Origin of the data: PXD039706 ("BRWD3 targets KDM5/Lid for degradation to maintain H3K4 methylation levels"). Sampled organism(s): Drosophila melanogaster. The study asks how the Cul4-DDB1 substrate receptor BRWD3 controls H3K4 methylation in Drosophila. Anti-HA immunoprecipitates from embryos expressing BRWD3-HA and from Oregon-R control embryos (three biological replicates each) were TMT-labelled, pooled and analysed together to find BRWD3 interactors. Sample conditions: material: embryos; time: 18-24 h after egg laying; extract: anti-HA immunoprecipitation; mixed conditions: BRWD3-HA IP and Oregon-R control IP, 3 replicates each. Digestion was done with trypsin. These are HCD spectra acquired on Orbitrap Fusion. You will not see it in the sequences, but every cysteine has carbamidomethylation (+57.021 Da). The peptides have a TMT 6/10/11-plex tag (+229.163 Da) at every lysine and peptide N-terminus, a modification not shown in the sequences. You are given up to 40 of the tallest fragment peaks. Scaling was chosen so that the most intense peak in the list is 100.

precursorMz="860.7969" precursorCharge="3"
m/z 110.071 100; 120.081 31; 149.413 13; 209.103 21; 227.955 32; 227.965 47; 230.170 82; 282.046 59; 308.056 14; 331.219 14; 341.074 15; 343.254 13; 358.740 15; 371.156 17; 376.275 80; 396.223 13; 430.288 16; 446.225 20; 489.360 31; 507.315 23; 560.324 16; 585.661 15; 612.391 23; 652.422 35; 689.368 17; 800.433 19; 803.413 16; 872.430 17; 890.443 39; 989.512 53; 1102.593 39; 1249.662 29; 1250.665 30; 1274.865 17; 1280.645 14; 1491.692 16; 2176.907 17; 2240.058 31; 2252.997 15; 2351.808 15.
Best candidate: TTQENSVIFHATGPTDYIK [very strong]
PTMs: only the fixed ones
Formula: C110[13C]8H184N26[15N]2O36
Calculated monoisotopic mass: 2579.3637 Da
Precursor mass error: +2.0 ppm
Explained intensity: 59%
Bond coverage: 11 of 18
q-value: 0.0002
Observed mass: 2579.369 Da
Residues the ladder does not order: T2-Q3, H10-D16
Peak assignments: 110.071 = imm(H) | 120.081 = imm(F) | 209.103 = HA internal | 230.170 = whole tag | 331.219 = b1 | 371.156 = GPTD internal | 376.275 = y1 | 489.360 = y2 | 560.324 = b3 | 652.422 = y3 | 689.368 = b4 | 803.413 = b5 | 872.430 = b6-H2O | 890.443 = b6 | 989.512 = b7 | 1102.593 = b8 | 1249.662 = b9 | 1250.665 = b9 isotope